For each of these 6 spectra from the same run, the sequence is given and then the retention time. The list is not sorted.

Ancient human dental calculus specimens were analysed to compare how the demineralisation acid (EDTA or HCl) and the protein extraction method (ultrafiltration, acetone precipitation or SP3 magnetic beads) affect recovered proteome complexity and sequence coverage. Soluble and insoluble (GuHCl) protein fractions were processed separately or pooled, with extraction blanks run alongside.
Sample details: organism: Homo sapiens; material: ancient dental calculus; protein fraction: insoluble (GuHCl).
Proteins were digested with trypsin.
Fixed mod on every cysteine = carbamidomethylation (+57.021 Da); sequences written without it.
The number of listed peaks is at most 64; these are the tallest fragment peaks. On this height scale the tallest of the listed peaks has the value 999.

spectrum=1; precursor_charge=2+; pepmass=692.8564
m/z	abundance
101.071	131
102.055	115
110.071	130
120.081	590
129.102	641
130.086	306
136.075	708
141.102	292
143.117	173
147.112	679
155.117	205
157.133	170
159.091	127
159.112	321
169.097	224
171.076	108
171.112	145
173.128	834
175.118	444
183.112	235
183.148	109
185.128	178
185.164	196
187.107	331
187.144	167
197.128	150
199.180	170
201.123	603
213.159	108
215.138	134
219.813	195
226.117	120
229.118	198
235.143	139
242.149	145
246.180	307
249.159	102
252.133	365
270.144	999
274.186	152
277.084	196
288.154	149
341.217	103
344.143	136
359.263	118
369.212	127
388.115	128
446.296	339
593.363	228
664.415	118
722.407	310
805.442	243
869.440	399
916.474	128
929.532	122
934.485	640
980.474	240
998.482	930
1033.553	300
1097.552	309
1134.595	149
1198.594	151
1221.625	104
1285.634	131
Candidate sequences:
- VSTVEM[Oxidation]EFSLVK - 99%
Fragment ions:
y1: 147.112
y2: 246.180
y3: 359.263
y4: 446.296
y5: 593.363
y6: 722.407
y7: 869.440
y8: 998.482
y9: 1097.552
y10: 1198.594
y11: 1285.634
b2: 187.107
b3: 288.154
y1-H2O: 129.102
y1-NH3: 130.086
y7-CH4SO: 805.442
y8-CH4SO: 934.485
y8-H2O: 980.474
y9-CH4SO: 1033.553
y10-CH4SO: 1134.595
y11-CH4SO: 1221.625
b2-H2O: 169.097
b3-H2O: 270.144
b4-H2O: 369.212
a2: 159.112
int TV-CO: 173.128
int TV-H2O: 183.112
int LV-CO: 185.164
int TV: 201.123
int LV: 213.159
int VE: 229.118
int EM[Oxidation]: 277.084
immonium E: 102.055
immonium F: 120.081
Recorded at 37.3 min

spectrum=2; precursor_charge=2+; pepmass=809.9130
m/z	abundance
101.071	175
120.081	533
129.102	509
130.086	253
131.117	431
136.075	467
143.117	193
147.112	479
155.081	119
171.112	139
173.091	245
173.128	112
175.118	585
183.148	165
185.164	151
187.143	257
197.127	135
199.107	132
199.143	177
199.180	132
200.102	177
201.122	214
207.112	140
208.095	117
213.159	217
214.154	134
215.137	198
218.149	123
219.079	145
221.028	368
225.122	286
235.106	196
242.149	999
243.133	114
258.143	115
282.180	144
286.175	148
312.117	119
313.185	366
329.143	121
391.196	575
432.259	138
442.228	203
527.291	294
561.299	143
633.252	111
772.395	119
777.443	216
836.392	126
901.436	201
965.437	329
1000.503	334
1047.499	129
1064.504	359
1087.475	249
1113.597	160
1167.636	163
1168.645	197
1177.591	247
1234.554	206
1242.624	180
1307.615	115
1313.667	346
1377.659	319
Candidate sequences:
- LQAELVEM[Oxidation]QEWVK - 99%
Fragment ions:
y1: 147.112
y3: 432.259
y4: 561.299
y6: 836.392
y7: 965.437
y8: 1064.504
y9: 1177.591
y11: 1377.659
b2: 242.149
b3: 313.185
b4: 442.228
y1-H2O: 129.102
y1-NH3: 130.086
y6-CH4SO: 772.395
y7-CH4SO: 901.436
y8-CH4SO: 1000.503
y9-CH4SO: 1113.597
y10-CH4SO: 1242.624
y11-CH4SO: 1313.667
b2-NH3: 225.122
a2: 214.154
int QAE: 329.143
immonium Q: 101.071
Recorded at 36.8 min

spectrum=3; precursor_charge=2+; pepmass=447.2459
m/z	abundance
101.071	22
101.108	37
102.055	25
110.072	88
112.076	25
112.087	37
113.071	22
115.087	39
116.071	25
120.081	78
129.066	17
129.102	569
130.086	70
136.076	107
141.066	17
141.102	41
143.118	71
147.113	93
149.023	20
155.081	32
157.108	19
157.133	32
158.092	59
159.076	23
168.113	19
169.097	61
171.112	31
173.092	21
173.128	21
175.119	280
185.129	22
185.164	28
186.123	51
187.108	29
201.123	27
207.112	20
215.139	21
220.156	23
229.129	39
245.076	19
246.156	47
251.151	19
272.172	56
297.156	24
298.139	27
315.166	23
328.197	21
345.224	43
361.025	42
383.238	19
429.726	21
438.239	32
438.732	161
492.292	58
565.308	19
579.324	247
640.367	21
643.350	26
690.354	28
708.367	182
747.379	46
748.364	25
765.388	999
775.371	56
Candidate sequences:
- KGESFVAR - 99%
Fragment ions:
y1: 175.119
y2: 246.156
y3: 345.224
y4: 492.292
y5: 579.324
y6: 708.367
y7: 765.388
b2: 186.123
b3: 315.166
y1-H2O: 157.108
y1-NH3: 158.092
y2-NH3: 229.129
y3-NH3: 328.197
y6-H2O: 690.354
y7-H2O: 747.379
y7-NH3: 748.364
b2-H2O: 168.113
b2-NH3: 169.097
b3-H2O: 297.156
b3-NH3: 298.139
a1: 101.108
prec-H2O^2: 438.239
prec-NH3^2: 438.732
int VA-CO: 143.118
int VA: 171.112
immonium E: 102.055
immonium R-NH3: 112.087
immonium F: 120.081
Recorded at 7.5 min

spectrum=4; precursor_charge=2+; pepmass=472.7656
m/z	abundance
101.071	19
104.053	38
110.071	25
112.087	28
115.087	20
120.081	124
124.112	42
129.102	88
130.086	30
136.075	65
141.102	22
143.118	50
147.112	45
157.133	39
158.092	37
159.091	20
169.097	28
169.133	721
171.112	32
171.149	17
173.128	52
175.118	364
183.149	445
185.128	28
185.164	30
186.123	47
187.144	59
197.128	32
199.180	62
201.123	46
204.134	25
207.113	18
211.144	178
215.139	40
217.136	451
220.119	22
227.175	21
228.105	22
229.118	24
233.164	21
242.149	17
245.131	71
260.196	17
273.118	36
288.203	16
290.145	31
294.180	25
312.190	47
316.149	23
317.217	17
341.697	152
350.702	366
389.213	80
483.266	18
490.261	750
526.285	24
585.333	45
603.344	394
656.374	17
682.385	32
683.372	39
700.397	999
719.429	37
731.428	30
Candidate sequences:
- LMPLTVDR - 99%
Fragment ions:
y1: 175.118
y2: 290.145
y3: 389.213
y4: 490.261
y5: 603.344
y6: 700.397
y6^2: 350.702
b2: 245.131
y1-NH3: 158.092
y2-NH3: 273.118
y5-H2O: 585.333
y6-H2O: 682.385
y6-NH3: 683.372
y6-H2O^2: 341.697
a2: 217.136
int TV-CO: 173.128
int PL-CO: 183.149
int LT-CO: 187.144
int LT-H2O: 197.128
int TV: 201.123
int PL: 211.144
int LT: 215.139
int PLT-H2O: 294.180
int PLT: 312.190
int TVD: 316.149
int PLTVD: 526.285
immonium M: 104.053
immonium R-NH3: 112.087
Recorded at 26.5 min

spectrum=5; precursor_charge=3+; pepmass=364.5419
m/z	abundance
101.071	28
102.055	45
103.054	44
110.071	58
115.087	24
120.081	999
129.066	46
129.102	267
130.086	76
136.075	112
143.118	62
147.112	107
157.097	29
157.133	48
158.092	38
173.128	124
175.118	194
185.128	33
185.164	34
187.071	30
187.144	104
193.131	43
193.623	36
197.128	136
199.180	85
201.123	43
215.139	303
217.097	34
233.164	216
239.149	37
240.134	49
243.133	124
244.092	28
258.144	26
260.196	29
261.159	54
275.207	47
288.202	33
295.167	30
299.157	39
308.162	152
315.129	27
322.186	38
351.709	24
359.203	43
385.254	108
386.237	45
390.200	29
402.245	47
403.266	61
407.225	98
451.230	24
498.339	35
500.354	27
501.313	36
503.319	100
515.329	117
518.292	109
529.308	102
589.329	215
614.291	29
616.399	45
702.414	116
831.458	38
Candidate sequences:
- FLEIADQKK - 99%
Fragment ions:
y1: 147.112
y2: 275.207
y3: 403.266
y4: 518.292
y5: 589.329
y5^2: 295.167
y6: 702.414
y6^2: 351.709
y7: 831.458
b2: 261.159
b3: 390.200
y1-H2O: 129.102
y1-NH3: 130.086
y3-H2O: 385.254
y3-NH3: 386.237
y3-NH3^2: 193.623
y7-H2O^2: 407.225
a2: 233.164
int IA-CO: 157.133
int IA: 185.128
int AD: 187.071
int LE-CO: 215.139
int LE: 243.133
int DQ: 244.092
int ADQ: 315.129
immonium Q: 101.071
immonium E: 102.055
immonium F: 120.081
Recorded at 17.1 min

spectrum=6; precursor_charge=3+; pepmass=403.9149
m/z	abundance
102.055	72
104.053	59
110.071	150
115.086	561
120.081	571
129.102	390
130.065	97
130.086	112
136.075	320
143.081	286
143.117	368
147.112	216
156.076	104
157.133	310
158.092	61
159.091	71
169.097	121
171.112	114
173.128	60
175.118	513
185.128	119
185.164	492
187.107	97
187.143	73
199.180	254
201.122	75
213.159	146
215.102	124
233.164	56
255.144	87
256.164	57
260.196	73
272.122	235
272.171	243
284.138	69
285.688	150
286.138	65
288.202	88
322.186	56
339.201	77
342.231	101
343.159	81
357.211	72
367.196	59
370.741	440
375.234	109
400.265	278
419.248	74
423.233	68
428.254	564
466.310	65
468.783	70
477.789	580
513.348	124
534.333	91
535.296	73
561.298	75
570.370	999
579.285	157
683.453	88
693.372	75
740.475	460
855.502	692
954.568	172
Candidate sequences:
- AAIVDGLGIKPR - 99%
Fragment ions:
y1: 175.118
y2: 272.171
y3: 400.265
y4: 513.348
y5: 570.370
y5^2: 285.688
y6: 683.453
y6^2: 342.231
y7: 740.475
y7^2: 370.741
y8: 855.502
y8^2: 428.254
y9: 954.568
y9^2: 477.789
y10^2: 534.333
b2: 143.081
b3: 256.164
y1-NH3: 158.092
y2-NH3: 255.144
y8-H2O^2: 419.248
y9-H2O^2: 468.783
a2: 115.086
int GL-CO: 143.117
int AI-CO: 157.133
int GL: 171.112
int AI: 185.128
int IV-CO: 185.164
int VD-CO: 187.107
int IV: 213.159
int VD: 215.102
int VDG: 272.122
int DGL: 286.138
int DGLG: 343.159
Recorded at 25.8 min